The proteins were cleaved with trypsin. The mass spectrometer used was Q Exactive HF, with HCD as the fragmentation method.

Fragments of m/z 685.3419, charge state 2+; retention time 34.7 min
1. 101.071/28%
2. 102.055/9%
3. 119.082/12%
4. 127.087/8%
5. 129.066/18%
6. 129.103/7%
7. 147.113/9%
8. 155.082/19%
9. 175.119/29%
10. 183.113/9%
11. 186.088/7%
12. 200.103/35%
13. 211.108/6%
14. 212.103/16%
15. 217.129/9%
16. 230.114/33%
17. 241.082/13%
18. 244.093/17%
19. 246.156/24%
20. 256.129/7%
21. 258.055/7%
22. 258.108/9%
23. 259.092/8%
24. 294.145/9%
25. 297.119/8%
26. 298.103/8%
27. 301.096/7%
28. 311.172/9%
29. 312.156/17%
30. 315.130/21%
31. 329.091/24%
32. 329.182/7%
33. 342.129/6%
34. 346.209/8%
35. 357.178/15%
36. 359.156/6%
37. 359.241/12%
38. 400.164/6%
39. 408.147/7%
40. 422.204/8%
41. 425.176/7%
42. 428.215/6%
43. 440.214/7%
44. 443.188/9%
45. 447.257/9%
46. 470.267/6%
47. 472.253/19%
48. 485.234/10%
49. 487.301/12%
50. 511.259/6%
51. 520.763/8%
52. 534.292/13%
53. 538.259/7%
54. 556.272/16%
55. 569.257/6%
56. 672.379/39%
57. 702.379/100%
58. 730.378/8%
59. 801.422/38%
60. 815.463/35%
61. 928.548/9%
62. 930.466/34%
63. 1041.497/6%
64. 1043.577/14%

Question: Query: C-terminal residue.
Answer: Arginine, R.

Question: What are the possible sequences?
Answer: [-17.0265]-QVTQEEGQQLAR
Match confidence: very strong, 99%

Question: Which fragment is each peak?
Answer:
  101.071 Imm-Q
  102.055 Imm-E
  175.119 y(1)
  183.113 a(2)
  211.108 b(2)
  246.156 y(2)
  294.145 b(3)-H2O
  297.119 int. EGQ-H2O
  311.172 int. VTQ-H2O
  312.156 b(3)
  315.130 int. EGQ
  329.182 int. VTQ
  359.156 int. TQE
  359.241 y(3)
  422.204 b(4)-H2O
  440.214 b(4)
  443.188 int. EGQQ
  487.301 y(4)
  520.763 y(9)-H2O++
  569.257 b(5)
  672.379 y(6)
  801.422 y(7)
  930.466 y(8)
  1041.497 y(9)-NH3

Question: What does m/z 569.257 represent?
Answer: The peak at m/z 569.257 is the ion b(5), which here means the first 5 residues (QVTQE), charge 1+.

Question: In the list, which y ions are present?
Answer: y1, y2, y3, y4, y6, y7 and y8.